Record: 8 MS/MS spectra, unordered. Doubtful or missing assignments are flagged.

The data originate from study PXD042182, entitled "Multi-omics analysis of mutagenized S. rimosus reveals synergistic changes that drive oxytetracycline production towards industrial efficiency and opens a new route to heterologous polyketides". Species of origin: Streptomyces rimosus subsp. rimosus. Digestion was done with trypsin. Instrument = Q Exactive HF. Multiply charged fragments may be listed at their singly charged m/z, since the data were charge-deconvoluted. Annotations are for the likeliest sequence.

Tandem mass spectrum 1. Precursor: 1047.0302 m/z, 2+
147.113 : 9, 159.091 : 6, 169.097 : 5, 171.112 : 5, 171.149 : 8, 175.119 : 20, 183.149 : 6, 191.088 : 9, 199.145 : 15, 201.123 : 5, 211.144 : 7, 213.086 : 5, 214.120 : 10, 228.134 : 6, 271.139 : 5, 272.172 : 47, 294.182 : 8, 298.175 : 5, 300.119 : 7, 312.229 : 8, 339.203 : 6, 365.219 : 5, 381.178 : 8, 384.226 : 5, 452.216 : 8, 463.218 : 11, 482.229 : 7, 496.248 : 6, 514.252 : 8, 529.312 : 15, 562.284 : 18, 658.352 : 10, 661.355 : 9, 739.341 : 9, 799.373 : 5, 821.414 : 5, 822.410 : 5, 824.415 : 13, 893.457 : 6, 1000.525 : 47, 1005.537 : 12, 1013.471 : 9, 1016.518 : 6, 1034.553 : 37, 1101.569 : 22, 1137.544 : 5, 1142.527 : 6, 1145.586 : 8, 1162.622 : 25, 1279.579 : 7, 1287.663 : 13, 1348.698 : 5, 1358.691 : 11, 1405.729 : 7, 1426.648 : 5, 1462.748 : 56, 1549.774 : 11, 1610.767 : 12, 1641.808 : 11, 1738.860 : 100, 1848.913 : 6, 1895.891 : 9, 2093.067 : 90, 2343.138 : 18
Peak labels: 147.113 is y1 +K, 463.218 is y4 +NSD, 562.284 is y5 +V, 661.355 is y6 +V, 824.415 is y7 +Y, 1034.553 is y9 +PI, 1162.622 is y10 +Q, 1610.767 is y14, 171.112 is b2 +LG, 384.226 is b4 +VN, 1145.586 is y10-NH3, 2093.067 is parent
Shortlist:
1. LGVNVDADFQPIYVVNSDK (0.99)
Elemental formula: C94H145N23O31
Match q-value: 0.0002
Order not shown by the fragments: L1-G2, V3-N4, D6-F9, P11-I12, N16-D18

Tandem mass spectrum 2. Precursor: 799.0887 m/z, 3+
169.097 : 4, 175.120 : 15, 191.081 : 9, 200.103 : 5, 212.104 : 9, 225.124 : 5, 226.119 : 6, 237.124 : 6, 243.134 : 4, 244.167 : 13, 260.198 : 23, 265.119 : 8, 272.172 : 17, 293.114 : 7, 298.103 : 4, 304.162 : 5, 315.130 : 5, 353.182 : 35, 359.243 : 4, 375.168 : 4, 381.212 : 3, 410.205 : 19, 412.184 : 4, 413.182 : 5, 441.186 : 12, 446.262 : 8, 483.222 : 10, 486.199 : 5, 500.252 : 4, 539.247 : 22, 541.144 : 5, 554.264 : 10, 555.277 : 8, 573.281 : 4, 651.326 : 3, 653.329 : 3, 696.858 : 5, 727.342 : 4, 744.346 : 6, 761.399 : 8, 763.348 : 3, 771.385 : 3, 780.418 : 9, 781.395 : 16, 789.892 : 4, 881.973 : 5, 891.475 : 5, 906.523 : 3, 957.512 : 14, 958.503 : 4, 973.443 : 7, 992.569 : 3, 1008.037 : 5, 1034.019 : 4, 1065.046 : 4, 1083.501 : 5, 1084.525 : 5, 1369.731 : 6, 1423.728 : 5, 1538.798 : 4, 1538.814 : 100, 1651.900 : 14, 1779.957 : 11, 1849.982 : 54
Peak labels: 381.212 is y3 +YAK, 555.277 is y5 +SS, 1538.814 is y14, 1651.900 is y15 +L, 1779.957 is y16 +Q, 1008.037 is b19++, 1423.728 is y13-H2O, 761.399 is y14-NH3++, 881.973 is y16-NH3++, 727.342 is b7-NH3, 1538.798 is b14-NH3, 375.168 is int. PNY
Shortlist:
1. IGPNYAQLPPNRPHSVVSSYAK (0.60)

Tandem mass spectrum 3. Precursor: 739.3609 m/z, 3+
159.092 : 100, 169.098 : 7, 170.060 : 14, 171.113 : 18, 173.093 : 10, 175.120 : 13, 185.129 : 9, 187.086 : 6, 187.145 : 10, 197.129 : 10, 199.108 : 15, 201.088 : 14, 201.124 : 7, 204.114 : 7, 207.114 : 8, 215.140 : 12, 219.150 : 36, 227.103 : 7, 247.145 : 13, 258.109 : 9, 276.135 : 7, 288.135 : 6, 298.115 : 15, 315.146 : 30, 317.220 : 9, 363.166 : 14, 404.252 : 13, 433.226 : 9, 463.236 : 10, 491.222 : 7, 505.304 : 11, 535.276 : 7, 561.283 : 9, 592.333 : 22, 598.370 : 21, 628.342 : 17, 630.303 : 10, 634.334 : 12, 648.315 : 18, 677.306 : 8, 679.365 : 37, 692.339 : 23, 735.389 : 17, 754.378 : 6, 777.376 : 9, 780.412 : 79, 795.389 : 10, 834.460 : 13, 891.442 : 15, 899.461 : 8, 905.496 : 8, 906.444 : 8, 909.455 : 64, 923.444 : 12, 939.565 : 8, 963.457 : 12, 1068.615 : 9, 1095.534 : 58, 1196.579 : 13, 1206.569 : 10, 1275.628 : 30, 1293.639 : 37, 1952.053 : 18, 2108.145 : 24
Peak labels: 317.220 is y3 +GLK, 404.252 is y4 +S, 505.304 is y5 +T, 592.333 is y6 +S, 679.365 is y7 +S, 780.412 is y8 +T, 909.455 is y9 +E, 1095.534 is y10 +W, 1196.579 is y11 +T, 1293.639 is y12 +P, 247.145 is b2 +FV, 433.226 is b3 +W, 561.283 is b4 +Q, 648.315 is b5 +S, 795.389 is b6 +F, 923.444 is b7 +Q, 891.442 is y9-H2O, 1275.628 is y12-H2O, 630.303 is b5-H2O, 777.376 is b6-H2O, 219.150 is a2, 171.113 is int. GL, 199.108 is int. PT, 276.135 is int. FQ, 288.135 is int. TW, 315.146 is int. WQ, 363.166 is int. QSF, 159.092 is imm. W
Shortlist:
1. FVWQSFQPTWETSSTSGLK (0.99)
Elemental formula: C103H146N24O31
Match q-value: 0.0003
Order not shown by the fragments: F1-V2, G17-K19

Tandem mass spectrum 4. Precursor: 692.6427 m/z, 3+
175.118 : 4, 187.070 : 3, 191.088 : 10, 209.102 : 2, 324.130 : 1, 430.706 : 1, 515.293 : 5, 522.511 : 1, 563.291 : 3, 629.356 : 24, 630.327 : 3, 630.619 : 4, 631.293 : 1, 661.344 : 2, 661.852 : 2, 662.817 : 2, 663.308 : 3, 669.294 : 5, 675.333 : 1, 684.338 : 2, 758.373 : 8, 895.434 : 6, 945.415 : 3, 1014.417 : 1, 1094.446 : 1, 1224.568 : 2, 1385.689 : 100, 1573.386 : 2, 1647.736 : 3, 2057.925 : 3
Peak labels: 175.118 is y1 +R, 515.293 is y5, 630.327 is y6 +D, 758.373 is y7 +Q, 895.434 is y8 +H, 662.817 is y13++, 1647.736 is y16 +DAH, 945.415 is y20++, 630.619 is y20+++, 187.070 is b2 +AD
Shortlist:
1. ADGGGADAHTGEAAHQDATAPR (0.90)
Elemental formula: C82H126N30O34
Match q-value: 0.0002
Order not shown by the fragments: A1-D2, G3-A6, D7-H9, T10-A14, A18-P21

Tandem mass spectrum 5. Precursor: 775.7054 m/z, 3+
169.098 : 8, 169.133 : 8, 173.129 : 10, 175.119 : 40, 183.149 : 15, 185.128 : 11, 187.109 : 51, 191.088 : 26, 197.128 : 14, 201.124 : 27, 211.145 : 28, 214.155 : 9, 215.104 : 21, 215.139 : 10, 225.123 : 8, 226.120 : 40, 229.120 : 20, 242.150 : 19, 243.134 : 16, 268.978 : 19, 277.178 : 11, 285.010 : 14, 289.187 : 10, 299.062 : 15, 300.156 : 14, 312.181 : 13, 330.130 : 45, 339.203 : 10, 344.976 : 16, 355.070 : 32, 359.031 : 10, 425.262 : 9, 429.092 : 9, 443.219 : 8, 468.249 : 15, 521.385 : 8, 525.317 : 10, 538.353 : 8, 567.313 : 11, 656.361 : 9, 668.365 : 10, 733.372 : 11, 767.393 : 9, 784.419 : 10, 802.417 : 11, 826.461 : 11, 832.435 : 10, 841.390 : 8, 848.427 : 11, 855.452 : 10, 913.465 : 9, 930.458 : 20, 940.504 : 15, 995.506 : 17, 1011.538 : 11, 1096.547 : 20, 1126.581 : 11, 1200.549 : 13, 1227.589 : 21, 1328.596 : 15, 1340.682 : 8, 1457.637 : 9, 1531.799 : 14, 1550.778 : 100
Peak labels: 175.119 is y1 +R, 312.181 is y2 +H, 425.262 is y3 +L, 538.353 is y4 +L, 784.419 is y6 +MD, 855.452 is y7 +A, 1200.549 is y10 +DDD, 1328.596 is y11 +Q, 1457.637 is y12 +E, 215.104 is b2 +DV, 330.130 is b3 +D, 443.219 is b4 +L, 767.393 is y6-NH3, 841.390 is y14-NH3++, 1096.547 is y19-H2O++, 187.109 is a2, 300.156 is int. DLA
Shortlist:
1. DVDLALQLEQDDDAMDLLHR (0.99)
Elemental formula: C97H157N27O37S
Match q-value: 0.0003
Order not shown by the fragments: D1-V2, A5-L8, M15-D16

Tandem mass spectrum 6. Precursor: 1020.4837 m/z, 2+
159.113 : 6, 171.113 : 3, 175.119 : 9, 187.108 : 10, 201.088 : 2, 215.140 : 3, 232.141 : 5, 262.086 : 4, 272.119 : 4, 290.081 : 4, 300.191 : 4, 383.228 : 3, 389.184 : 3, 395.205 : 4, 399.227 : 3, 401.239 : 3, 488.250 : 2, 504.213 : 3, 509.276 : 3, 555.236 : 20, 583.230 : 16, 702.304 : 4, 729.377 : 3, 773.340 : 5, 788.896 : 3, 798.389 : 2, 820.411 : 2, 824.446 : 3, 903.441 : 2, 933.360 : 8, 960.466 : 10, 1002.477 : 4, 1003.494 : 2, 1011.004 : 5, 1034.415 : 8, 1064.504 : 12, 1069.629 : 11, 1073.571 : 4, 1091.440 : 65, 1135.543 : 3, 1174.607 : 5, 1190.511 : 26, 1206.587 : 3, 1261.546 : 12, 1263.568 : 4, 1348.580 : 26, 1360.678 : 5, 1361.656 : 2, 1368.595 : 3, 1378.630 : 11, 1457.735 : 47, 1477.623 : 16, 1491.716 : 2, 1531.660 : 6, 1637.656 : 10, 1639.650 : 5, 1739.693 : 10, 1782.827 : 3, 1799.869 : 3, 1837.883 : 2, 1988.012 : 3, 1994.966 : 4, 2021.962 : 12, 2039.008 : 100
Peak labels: 175.119 is y1 +R, 903.441 is y9, 960.466 is y10 +G, 1073.571 is y11 +L, 1174.607 is y12 +T, 1360.678 is y13 +W, 1457.735 is y14 +P, 729.377 is y14++, 1837.883 is y18, 583.230 is b6, 1368.595 is b13, 788.896 is y15-H2O++, 555.236 is a6
Shortlist:
1. AMGADHPWTLGC[+57.0215]ALNAAGAR (0.90)
Elemental formula: C86H134N28O26S2
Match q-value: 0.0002
Order not shown by the fragments: A1-M2, G3-H6, C12-A13, L14-A19

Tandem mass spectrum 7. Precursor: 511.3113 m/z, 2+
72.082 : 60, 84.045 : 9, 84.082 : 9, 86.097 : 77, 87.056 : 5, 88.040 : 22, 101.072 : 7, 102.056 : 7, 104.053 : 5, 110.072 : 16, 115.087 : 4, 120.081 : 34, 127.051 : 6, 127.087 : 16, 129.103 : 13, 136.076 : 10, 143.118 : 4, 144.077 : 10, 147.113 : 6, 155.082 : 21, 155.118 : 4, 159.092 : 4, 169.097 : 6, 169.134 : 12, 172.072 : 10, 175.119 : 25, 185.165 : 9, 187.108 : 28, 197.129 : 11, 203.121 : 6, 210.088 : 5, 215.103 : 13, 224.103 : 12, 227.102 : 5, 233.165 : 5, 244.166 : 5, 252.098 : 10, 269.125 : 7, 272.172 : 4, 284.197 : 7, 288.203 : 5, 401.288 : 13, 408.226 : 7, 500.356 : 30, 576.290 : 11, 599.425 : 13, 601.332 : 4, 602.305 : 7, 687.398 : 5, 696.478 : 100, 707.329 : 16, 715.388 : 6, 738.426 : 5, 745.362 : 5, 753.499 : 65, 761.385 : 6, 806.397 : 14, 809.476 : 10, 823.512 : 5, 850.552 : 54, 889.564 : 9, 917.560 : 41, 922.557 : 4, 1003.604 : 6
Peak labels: 175.119 is y1 +R, 288.203 is y2 +L, 401.288 is y3 +L, 500.356 is y4 +V, 599.425 is y5 +V, 696.478 is y6 +P, 753.499 is y7 +G, 850.552 is y8 +P, 172.072 is b2 +NG, 269.125 is b3 +P, 252.098 is b3-NH3, 87.056 is a1, 144.077 is a2, 127.087 is int. GP-CO, 155.082 is int. GP, 169.134 is int. PV-CO, 197.129 is int. PV, 72.082 is imm. V, 86.097 is imm. L/I
Shortlist:
1. NGPGPVVLLR (0.99)
Elemental formula: C46H80N14O12
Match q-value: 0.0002
Order not shown by the fragments: N1-G2

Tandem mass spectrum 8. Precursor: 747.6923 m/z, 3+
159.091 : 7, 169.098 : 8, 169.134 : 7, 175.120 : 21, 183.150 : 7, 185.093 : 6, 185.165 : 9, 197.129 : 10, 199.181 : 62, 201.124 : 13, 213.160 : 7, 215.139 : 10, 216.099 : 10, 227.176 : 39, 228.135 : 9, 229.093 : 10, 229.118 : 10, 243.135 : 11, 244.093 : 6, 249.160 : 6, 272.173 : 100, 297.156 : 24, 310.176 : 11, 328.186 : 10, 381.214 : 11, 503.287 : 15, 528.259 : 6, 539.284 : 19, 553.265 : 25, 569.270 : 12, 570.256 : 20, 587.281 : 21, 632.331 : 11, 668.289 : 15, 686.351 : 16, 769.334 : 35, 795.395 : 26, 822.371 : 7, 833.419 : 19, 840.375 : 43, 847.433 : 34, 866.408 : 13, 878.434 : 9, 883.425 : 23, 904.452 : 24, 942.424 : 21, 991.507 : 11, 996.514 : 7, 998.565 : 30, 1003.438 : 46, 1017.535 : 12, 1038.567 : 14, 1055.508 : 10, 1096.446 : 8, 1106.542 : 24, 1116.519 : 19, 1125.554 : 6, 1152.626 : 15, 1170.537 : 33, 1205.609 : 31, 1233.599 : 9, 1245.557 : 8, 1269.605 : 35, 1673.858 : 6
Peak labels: 310.176 is y2 +YK, 381.214 is y3 +A, 553.265 is y5 +GD, 668.289 is y6 +D, 769.334 is y7 +T, 840.375 is y8 +A, 1003.438 is y9 +Y, 1116.519 is y10 +L, 1245.557 is y11 +E, 216.099 is b2 +NT, 587.281 is b6, 883.425 is b9 +PAQ, 996.514 is b10 +I, 1125.554 is b11 +E, 822.371 is y8-H2O, 1055.508 is y20-NH3++, 569.270 is b6-H2O, 570.256 is b6-NH3, 866.408 is b9-NH3, 244.093 is int. GDA, 297.156 is int. PAQ, 539.284 is int. PAQIE
Shortlist:
1. NTGSNLPAQIELYATDGDAYK (0.99)
Elemental formula: C97H149N25O36
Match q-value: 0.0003
Order not shown by the fragments: N1-T2, G3-L6, P7-Q9, G17-D18, Y20-K21